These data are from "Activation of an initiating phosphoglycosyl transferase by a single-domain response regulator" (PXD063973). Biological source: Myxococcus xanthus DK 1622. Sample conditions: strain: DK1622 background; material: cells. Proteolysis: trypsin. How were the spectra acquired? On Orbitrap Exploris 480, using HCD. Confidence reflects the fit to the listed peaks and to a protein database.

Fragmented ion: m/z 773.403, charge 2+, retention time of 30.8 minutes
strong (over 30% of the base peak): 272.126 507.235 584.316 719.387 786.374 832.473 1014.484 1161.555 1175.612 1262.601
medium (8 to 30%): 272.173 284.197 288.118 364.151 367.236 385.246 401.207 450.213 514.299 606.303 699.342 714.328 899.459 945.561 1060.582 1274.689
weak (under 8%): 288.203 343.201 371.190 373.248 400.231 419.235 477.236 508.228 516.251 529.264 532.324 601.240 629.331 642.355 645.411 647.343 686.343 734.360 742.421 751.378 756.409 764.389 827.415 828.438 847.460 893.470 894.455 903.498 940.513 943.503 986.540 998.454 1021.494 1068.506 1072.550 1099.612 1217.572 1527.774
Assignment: AAEVDDIILVGGMSR, 99%
PTMs: none; Explained intensity: 36%; Source protein: DnaK family protein (MXAN_6605, Q1CY00); Protein positions: 928-942; Neutral mass: 1544.791 Da; Residues the ladder does not order: A1-E3, G12-R15
Marked peaks:
  272.126 b3
  371.190 b4
  450.213 y4
  507.235 y5
  601.240 b6
  606.303 y6
  629.331 y12-NH3 2+
  714.328 b7
  719.387 y7
  764.389 precursor-H2O 2+
  827.415 b8
  832.473 y8
  945.561 y9
  1060.582 y10
  1175.612 y11
  1274.689 y12
Probably mixed in: GLITFDLSDPSQPR, 2+, precursor 773.40. Ions: y2 272.173, b3 284.197, b4 385.246, y3 400.231, y5 584.316, b6 647.343, y6 699.342, y7 786.374, b8 847.460, y8 899.459, y9 1014.484, y10 1161.555, y11 1262.601